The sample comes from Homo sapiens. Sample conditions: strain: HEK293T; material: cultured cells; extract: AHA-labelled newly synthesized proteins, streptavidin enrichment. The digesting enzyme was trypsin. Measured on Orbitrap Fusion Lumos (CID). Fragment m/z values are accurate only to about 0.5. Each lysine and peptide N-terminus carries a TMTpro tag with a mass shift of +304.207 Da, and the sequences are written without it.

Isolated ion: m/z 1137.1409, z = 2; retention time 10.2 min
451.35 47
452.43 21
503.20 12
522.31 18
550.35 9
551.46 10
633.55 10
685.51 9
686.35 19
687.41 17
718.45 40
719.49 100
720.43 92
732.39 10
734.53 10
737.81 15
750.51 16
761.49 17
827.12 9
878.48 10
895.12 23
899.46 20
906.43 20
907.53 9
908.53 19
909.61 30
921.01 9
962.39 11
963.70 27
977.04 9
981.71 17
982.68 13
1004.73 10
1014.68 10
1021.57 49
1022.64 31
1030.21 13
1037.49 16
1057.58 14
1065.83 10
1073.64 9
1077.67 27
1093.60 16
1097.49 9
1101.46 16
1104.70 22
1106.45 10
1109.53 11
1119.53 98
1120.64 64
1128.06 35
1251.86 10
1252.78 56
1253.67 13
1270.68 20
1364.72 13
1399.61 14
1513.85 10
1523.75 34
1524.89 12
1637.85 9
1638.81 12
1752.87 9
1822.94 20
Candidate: KGDEVDGVDEVAK [99%]
Modified residues: only the fixed ones
Chemical formula: C80[13C]21H168N18[15N]6O33
Calculated mass: 2272.2732 Da
Error: -2.6 ppm
Explained intensity: 34%
Bonds covered: 6 of 12
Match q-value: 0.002
Source protein: Poly [ADP-ribose] polymerase 1 (PARP1, P09874)
Protein positions: 209-221
Organism: Homo sapiens
Neutral mass: 2272.267 Da
Annotated peaks: y1 (451.35) | y2 (522.31) | y4 (750.51) | y7 (1021.57) | y10 (1364.72) | b3 (909.61) | b6 (1252.78) | b9 (1523.75) | b10^2 (827.12) | b12 (1822.94) | y8-17 or b5-18 (1119.53) | prec-18^2 (1128.06) | y7 iso1 (1022.64) | b6 iso1 (1253.67) | b9 iso1 (1524.89)